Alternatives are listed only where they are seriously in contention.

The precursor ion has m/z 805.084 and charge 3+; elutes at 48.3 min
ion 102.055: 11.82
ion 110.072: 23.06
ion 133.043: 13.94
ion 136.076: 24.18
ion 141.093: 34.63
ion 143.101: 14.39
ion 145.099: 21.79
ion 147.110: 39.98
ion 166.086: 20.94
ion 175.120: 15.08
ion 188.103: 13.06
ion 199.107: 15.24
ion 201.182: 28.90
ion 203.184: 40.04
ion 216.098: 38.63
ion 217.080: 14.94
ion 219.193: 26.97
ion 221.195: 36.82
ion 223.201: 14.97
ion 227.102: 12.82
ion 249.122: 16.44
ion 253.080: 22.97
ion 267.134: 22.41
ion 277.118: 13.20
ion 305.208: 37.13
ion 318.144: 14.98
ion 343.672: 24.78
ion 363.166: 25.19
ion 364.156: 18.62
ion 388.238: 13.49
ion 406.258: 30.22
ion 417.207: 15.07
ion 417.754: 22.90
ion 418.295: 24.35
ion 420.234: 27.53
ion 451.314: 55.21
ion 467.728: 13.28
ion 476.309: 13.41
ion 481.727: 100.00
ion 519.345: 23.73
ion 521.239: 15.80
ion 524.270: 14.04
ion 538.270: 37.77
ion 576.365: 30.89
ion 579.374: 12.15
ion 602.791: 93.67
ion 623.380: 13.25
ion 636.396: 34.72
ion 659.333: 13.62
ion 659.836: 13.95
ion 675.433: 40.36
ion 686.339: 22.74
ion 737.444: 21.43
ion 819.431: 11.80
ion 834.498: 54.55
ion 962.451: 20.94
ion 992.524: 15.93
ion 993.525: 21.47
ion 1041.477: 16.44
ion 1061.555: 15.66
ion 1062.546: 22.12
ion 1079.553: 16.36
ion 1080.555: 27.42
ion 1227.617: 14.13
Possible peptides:
* (itraq8)-DEHFEIELFDPTGGAK(itraq8): 0.99
PTMs: an iTRAQ 8-plex tag on the N-terminus and an iTRAQ 8-plex tag on K16
Formula: C95[13C]14H165N25[15N]2O34
Theoretical neutral mass: 2412.2423 Da
Matched intensity: 40%
Bond coverage: 12 of 15
Protein match: Sodium-calcium exchanger 1 isoform 1 (C7M84_012509, A0A3R7Q5S5)
Order taken from the database: E2-H3, F9-D10, G14-A15
Fragment assignments: 481.73 (b5^2+) | 602.79 (b7^2+) | 451.31 (y1) | 834.50 (y6) | 216.10 (TGG internal) | 538.27 (b6^2+) | 636.40 (y4) | 420.23 (b1) | 343.67 (b3^2+) | 110.07 (H immonium) | 417.75 (y6^2+) | 686.34 (b3) | 737.44 (y5) | 962.45 (b5) | 417.21 (b4^2+) | 659.84 (b8^2+ 13C) | 659.33 (b8^2+) | 579.37 (y3) | 102.06 (E immonium)

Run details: Species sampled: Penaeus vannamei. Conditions of this sample: material: hepatopancreas; treatment: white spot syndrome virus infection; time: 12 h post infection. Proteins were digested with trypsin. Acquired on Q Exactive HF.